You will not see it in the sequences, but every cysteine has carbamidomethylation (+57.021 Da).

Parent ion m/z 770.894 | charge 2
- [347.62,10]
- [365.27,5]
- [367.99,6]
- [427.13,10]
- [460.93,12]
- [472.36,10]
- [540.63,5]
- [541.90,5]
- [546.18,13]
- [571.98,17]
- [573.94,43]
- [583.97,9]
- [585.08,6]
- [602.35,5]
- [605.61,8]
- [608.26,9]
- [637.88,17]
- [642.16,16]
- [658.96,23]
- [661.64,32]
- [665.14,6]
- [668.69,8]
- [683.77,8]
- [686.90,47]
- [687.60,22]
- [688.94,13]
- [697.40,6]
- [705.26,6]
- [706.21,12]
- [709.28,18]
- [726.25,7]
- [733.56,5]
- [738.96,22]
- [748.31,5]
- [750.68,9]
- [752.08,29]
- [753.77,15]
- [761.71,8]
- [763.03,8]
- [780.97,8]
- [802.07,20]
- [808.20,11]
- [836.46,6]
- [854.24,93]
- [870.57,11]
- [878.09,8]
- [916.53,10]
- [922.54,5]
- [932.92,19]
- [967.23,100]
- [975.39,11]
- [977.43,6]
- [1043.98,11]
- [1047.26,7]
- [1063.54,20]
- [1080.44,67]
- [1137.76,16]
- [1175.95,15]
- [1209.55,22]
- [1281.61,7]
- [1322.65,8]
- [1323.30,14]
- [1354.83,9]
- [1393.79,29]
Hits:
* FALELIDMNEFAK (prob. 99%)
Elemental formula: C71H109N15O21S; Monoisotopic mass: 1539.7643 Da; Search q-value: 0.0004; Organism: Trichococcus patagoniensis; Residues whose order the peaks leave open: A12-K13
Fragment matches: 365.27 is y3, 608.26 is y5, 738.96 is y6, 854.24 is y7, 967.23 is y8, 1080.44 is y9, 540.63 is y9^2+, 1209.55 is y10, 1322.65 is y11, 661.64 is y11^2+, 1393.79 is y12, 697.40 is y12^2+, 460.93 is b4, 573.94 is b5, 1047.26 is b9, 1323.30 is b11, 546.18 is a5, 761.71 is parent-H2O^2+

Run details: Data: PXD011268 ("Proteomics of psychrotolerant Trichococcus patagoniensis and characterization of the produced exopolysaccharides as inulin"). Organism of origin: Trichococcus patagoniensis. Sample details: strain: DSM 18806T; material: cells; treatment: growth at 30 °C; extract: French press lysate, in-gel tryptic digest; fraction: gel slice a. The digestion used trypsin. Fragmentation by CID; spectra measured on LTQ Orbitrap. The fragment scans are low resolution (about ±0.5 m/z).